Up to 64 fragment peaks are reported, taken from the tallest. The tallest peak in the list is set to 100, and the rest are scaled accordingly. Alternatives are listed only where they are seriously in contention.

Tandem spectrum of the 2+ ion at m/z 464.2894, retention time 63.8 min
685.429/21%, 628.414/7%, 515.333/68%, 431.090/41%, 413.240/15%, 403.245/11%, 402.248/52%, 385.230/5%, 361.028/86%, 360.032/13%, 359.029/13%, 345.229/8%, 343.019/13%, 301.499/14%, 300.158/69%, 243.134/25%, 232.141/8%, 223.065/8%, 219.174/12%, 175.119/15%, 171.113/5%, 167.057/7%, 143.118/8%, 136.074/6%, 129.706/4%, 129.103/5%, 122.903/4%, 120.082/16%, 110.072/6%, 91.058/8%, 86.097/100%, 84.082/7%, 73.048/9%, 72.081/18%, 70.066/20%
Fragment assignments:
175.12	y1+
232.14	y2+
345.23	y3+
402.25	y4+
515.33	y5+
628.41	y6+
685.43	y7+
243.13	b2+
300.16	b3+
413.24	b4+
143.12	int LG-CO
171.11	int LG
86.10	imm(L/I)
Suggested sequence: (fo)-TLGILGLGR
Conf.: highly likely, 85%
Close rivals: (fo)-TLGIIGLGR, less likely, 5%
Mass error: +10.0 ppm; Cleavages seen: 7 of 8; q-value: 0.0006; Precursor neutral mass: 926.564 Da; Order taken from the database: T1-L2

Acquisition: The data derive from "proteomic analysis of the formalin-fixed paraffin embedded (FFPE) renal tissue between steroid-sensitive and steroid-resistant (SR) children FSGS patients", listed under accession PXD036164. Sampled organism(s): Homo sapiens. The sample: material: kidney biopsy, formalin-fixed paraffin-embedded; clinical group: focal segmental glomerulosclerosis (children). The protease used was trypsin. Instrument and fragmentation method: Q Exactive HF, HCD.